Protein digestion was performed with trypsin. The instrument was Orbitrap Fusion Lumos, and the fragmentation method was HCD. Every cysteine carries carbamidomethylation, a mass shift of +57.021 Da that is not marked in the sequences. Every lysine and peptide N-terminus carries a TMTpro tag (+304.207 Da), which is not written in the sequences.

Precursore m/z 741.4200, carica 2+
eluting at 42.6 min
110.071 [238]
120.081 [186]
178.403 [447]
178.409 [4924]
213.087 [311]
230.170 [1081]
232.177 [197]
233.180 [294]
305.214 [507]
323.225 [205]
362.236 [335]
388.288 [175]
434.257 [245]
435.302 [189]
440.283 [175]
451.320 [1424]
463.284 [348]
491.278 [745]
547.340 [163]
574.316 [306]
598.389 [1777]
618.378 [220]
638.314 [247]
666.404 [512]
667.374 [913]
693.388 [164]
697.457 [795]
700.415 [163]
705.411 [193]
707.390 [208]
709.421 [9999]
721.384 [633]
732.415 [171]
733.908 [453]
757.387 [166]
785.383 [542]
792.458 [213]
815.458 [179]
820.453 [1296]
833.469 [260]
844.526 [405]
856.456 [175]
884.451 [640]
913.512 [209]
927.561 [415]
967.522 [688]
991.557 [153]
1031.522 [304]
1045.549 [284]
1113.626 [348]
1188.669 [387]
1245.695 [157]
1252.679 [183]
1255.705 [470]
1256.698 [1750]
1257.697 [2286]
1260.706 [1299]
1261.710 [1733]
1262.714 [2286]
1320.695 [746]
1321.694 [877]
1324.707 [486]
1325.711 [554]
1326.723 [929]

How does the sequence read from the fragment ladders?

The precursor, m/z 741.4200 with charge state 2+, has neutral mass 1480.825 Da.

y ions read from the C-terminal end; the starting point is water plus a proton (19.018):
y1 451.320: +432.302 = K(+304.21)
y2 598.389: +147.069 = F
y3 697.457: +99.068 = V
y4 844.526: +147.069 = F
y5 991.557: +147.031 = M(+15.99)
Going from the last y ion to the whole peptide (MH+): 490.28 = tentatively W, or A + D, or E + G, after taking off the terminal +304.21, order unknown

b series read N-terminus first; origin at a proton (1.007):
b1 362.236: +361.229 = G with the terminal +304.21
b2 491.278: +129.042 = E
b3 638.314: +147.036 = M(+15.99)
b4 785.383: +147.069 = F
b5 884.451: +99.068 = V
b6 1031.522: +147.071 = F
From the last b ion up to MH+ less water: 432.30 = K(+304.21)

It matches GEM(+15.99)FVFK, which is 1480.825 Da by calculation.

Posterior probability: 0.99
Fragment assignments:
| m/z | ion |
|---|---|
| 709.421 | parent-CH4SO^2 |
| 598.389 | y2 |
| 451.320 | y1 |
| 820.453 | b5-CH4SO |
| 697.457 | y3 |
| 491.278 | b2 |
| 967.522 | b6-CH4SO |
| 884.451 | b5 |
| 721.384 | b4-CH4SO |
| 785.383 | b4 |
| 305.214 | intact tag |
| 927.561 | y5-CH4SO |
| 844.526 | y4 |
| 463.284 | a2 |
| 362.236 | b1 |
| 574.316 | b3-CH4SO |
| 1031.522 | b6 |
| 638.314 | b3 |
| 120.081 | imm F |
| 856.456 | a5 |
| 732.415 | parent-H2O^2 |
| 757.387 | a4 |
| 991.557 | y5 |